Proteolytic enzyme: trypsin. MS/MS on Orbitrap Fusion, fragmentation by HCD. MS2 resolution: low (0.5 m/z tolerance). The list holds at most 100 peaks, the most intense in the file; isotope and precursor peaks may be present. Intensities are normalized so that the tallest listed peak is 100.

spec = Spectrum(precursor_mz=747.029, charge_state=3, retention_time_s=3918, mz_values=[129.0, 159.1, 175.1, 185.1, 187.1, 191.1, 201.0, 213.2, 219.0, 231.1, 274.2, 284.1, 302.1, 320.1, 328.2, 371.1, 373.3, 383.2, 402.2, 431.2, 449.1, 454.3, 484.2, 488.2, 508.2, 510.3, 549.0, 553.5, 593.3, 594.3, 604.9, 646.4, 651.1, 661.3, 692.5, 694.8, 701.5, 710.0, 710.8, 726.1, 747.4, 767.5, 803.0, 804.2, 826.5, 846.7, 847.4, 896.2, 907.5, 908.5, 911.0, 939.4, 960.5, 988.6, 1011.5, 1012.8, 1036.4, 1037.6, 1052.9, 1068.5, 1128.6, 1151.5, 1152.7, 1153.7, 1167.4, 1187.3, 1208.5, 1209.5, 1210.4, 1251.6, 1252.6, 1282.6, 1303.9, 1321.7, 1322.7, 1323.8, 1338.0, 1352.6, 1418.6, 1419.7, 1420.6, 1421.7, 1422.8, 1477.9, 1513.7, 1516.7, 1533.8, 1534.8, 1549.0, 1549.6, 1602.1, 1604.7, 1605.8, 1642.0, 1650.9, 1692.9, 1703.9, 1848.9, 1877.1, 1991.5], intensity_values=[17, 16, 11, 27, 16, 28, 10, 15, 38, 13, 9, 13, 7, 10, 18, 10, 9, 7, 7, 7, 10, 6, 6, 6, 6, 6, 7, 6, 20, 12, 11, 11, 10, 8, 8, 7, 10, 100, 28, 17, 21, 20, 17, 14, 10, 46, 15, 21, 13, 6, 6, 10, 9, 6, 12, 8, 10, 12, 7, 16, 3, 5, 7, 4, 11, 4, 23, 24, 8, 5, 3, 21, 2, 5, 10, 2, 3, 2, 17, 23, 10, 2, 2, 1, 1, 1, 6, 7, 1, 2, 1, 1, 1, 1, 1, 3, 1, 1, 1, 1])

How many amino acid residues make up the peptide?
The peptide is 20 residues long.

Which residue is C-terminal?
R (arginine).

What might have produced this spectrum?
M[Oxidation]ATEVSADPLGDEWKGYVVR (99%)

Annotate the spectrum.
imm(W) 159.1, y1 175.1, y3^2 187.1, a2 191.1, b2-H2O 201.0, b2 219.0, y2 274.2, b3-H2O 302.1, b3 320.1, y3 373.3, b4-H2O 431.2, b4 449.1, y7^2 454.3, y5 593.3, y10^2 604.9, y11^2 661.3, y12^2 710.0, y13^2 767.5, y14^2 803.0, y15^2 846.7, y16^2 896.2, y7 907.5, y7 M+1 908.5, y17^2 960.5, y8 1036.4, y19-H2O^2 1037.6, y9 1151.5, y10 1208.5, y11 1321.7, y12 1418.6, y13 1533.8, y14 1604.7

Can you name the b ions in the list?
b2, b3 and b4.

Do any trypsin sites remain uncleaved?
Number missed: 1, directly after K15.

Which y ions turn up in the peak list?
y1, y2, y3, y5, y7, y8, y9, y10, y11, y12, y13, y14, y15, y16 and y17.

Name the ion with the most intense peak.
Ion: y12^2. m/z: 710.0. Corresponds to the last 12 residues (PLGDEWKGYVVR), charge 2+.